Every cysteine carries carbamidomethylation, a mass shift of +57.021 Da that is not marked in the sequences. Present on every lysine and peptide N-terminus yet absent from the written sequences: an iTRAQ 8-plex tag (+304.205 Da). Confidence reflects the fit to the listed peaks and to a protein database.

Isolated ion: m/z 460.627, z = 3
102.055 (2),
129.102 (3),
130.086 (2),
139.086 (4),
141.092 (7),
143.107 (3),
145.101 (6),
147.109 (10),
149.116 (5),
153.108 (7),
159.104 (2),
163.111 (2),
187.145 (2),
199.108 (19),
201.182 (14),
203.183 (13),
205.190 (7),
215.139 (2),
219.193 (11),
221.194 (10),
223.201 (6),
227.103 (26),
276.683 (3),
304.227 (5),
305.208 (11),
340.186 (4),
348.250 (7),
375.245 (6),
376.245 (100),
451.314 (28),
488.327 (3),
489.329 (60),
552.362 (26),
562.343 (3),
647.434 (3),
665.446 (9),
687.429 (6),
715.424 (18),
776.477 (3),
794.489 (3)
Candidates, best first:
- AIPELTK (50%)
- ALPELTK (50%)
Leucine and isoleucine cannot be told apart here.
Measured neutral mass: 1378.859 Da
Peak assignments (best match):
m/z 102.055: immonium E
m/z 187.145: LT-28 internal
m/z 199.108: PE-28 internal
m/z 215.139: LT internal
m/z 227.103: PE internal
m/z 276.683: y2(2+)
m/z 305.208: whole tag
m/z 340.186: IPE internal
m/z 348.250: a1
m/z 376.245: b1
m/z 451.314: y1
m/z 489.329: b2
m/z 552.362: y2
m/z 647.434: y3-18
m/z 665.446: y3
m/z 687.429: a4
m/z 715.424: b4
m/z 776.477: y4-18
m/z 794.489: y4

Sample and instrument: Species: Capra hircus. Digestion protease: trypsin. These spectra were measured on Q Exactive HF.